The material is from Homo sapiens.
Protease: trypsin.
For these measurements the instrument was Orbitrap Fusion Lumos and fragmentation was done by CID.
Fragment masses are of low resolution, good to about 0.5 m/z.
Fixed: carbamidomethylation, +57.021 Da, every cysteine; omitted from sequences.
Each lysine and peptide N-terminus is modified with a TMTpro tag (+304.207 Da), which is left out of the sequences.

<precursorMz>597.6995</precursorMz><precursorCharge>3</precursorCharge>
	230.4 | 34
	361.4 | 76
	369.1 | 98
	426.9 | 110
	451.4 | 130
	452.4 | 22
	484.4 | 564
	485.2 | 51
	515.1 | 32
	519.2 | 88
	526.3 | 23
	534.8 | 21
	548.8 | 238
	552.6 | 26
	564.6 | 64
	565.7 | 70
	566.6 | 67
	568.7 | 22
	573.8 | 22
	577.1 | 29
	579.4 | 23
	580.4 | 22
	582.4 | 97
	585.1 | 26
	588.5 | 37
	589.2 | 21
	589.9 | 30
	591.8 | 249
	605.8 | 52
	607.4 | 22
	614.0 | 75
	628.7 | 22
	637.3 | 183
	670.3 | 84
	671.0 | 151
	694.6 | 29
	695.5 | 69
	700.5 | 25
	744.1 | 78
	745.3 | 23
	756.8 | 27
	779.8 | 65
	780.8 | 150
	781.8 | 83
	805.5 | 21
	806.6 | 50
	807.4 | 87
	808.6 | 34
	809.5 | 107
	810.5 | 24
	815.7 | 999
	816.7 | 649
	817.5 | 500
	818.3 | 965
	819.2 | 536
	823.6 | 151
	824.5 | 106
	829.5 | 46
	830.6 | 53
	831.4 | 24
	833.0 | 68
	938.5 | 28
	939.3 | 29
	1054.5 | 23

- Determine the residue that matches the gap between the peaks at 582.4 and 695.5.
  The gap equals 113.1 and corresponds to leucine or isoleucine (L/I), which has a residue mass of 113.1.

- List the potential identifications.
  KTEEIMK
Certainty: 95%

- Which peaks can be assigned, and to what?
  451.4: y1, 582.4: y2, 695.5: y3, 1054.5: y6, 484.4: b3++, 548.8: b4++, 671.0: b6++, 807.4: y4-NH3, 519.2: y6-H2O++ or y6-NH3++, 591.8: precursor-H2O+++, 452.4: y1 13C, 808.6: y4-NH3 13C

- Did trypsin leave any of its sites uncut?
  The enzyme failed to cut after K1, giving a count of 1.